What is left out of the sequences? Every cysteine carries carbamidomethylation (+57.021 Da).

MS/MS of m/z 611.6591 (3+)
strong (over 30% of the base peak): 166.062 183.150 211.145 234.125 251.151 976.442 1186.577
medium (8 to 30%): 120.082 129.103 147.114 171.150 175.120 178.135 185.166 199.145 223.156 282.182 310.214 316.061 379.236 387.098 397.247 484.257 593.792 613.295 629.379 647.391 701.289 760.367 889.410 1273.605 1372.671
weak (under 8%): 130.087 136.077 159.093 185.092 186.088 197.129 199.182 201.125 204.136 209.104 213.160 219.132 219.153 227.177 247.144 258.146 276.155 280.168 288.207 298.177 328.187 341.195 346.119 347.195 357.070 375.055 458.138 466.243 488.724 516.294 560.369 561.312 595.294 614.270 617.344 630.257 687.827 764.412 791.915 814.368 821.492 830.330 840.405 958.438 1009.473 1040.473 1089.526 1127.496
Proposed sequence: LHPIVSPISEFEHAEK
Conf.: confident
Modifications: none; Elemental formula: C84H129N21O25; Backbone bonds with an ion: 13 of 15; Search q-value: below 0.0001; Precursor neutral mass: 1831.955 Da
Peak labels: {"y1": 147.114, "y2": 276.155, "y3": 347.195, "y4": 484.257, "y5": 613.295, "y6": 760.367, "y7": 889.410, "y8": 976.442, "y8++": 488.724, "y9": 1089.526, "y10": 1186.577, "y10++": 593.792, "y11": 1273.605, "y12": 1372.671, "y14++": 791.915, "b2": 251.151, "b6": 647.391, "y1-H2O": 129.103, "y1-NH3": 130.087, "y2-H2O": 258.146, "y4-H2O": 466.243, "y5-H2O": 595.294, "y8-H2O": 958.438, "b6-H2O": 629.379, "a2": 223.156, "internal PI-CO": 183.150, "internal SP": 185.092, "internal IV-CO": 185.166, "internal IS": 201.125, "internal HA": 209.104, "internal PI": 211.145, "internal IV": 213.160, "internal SPI-H2O": 280.168, "internal SPI": 298.177, "internal PIV": 310.214, "internal PIVS": 397.247, "immonium F": 120.082}

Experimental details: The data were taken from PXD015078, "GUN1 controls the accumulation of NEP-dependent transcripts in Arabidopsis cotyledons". Source species: Arabidopsis thaliana. Experimental condition: strain: Col-0; genotype: wild type; material: seedlings (cotyledons); treatment: none (no lincomycin); time: 6 days after sowing; extract: soluble protein fraction. Enzyme: trypsin. Acquisition instrument: Q Exactive.